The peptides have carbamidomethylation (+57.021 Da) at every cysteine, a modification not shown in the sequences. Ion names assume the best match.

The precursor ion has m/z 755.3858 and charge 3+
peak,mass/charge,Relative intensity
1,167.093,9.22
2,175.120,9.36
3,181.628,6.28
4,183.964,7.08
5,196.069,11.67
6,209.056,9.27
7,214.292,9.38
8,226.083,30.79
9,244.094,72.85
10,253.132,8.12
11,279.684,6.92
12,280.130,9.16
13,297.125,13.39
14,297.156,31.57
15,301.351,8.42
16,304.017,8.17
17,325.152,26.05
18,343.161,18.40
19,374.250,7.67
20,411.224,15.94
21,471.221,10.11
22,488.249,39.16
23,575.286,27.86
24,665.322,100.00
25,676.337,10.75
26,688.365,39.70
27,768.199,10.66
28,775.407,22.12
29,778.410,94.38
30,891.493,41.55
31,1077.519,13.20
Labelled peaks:
175.120: y1 +R
488.249: y4 +PSE
575.286: y5 +S
688.365: y6 +I
1077.519: y10
676.337: b7
775.407: b8 +V
471.221: y4-NH3
280.130: b6-H2O 2+
411.224: internal PDVV
Proposed sequence: VAGHPDVVINNAAGNFISPSER
Confidence in the match: 0.90
Other possibilities: none close
Modified residues: none; Chemical formula: C98H154N30O32; Monoisotopic mass: 2263.1345 Da; Error: +0.5 ppm; Bonds covered: 7 of 21; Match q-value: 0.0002; Source protein: 2,4-dienoyl-CoA reductase [(3E)-enoyl-CoA-producing], mitochondrial (Decr1, Q9CQ62); Organism: Mus musculus; Precursor neutral mass: 2263.136 Da; Stretches of unproven order: V1-V7, I9-A12, A13-F16, P19-E21

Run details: organism=Mus musculus. Experimental condition: material: heart mitochondria; extract: digitonin, BN-PAGE gel slices. The protease used was trypsin. Instrument for these spectra: Q Exactive. The software merged each recognised isotope cluster into one peak at charge 1.